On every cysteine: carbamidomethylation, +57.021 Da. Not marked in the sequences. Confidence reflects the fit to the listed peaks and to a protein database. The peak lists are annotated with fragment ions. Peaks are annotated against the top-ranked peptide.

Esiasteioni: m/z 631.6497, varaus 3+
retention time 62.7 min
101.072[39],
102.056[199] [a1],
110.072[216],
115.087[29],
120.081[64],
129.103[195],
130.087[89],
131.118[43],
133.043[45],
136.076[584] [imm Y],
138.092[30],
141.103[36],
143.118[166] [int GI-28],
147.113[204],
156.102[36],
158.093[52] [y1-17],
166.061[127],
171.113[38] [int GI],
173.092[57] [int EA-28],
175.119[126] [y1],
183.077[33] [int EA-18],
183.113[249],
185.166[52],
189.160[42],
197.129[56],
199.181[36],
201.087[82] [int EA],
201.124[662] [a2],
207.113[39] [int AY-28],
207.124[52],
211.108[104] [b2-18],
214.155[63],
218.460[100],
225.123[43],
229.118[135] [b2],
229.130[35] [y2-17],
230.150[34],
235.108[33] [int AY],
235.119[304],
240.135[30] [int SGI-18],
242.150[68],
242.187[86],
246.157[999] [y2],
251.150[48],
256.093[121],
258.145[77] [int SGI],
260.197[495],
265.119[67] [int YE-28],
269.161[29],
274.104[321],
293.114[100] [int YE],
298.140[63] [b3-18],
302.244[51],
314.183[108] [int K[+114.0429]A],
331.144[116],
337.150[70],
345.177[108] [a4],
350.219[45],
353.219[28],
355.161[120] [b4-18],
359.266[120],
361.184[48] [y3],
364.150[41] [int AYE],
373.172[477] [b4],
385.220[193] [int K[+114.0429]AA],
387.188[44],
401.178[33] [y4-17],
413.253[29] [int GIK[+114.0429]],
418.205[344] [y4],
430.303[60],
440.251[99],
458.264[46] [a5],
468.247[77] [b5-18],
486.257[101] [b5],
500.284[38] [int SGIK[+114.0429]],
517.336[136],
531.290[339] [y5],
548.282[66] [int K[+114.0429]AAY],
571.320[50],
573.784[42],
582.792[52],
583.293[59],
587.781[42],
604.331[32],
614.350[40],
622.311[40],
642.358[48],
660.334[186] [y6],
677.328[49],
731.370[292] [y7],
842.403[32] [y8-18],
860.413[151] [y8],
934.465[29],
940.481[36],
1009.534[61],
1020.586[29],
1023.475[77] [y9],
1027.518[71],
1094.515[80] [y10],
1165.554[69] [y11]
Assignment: EVSGIK[+114.0429]AAYEAELGDAR
Certainty: 99%
Mods: a diglycine remnant of ubiquitin on K6 | Intensity explained: 58% | Bonds covered: 14 of 16 | From protein: Prelamin-A/C (LMNA, P02545) | Location: 73-89 | Precursor neutral mass: 1891.927 Da | Order not shown by the fragments: E1-V2, S3-G4

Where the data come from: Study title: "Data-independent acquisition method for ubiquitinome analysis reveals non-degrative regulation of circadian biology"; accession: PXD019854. Taxonomy: Homo sapiens. Experimental condition: strain: U2OS; material: cells; treatment: MG132 (proteasome inhibitor); dose: 10 µM; time: 4 h; medium: DMEM with 10% fetal bovine serum; extract: diGly (K-ε-GG) antibody enrichment; fraction: pool P2. Proteins were subjected to digestion with trypsin. The peptide ions were fragmented by HCD; the mass spectrometer was Q Exactive.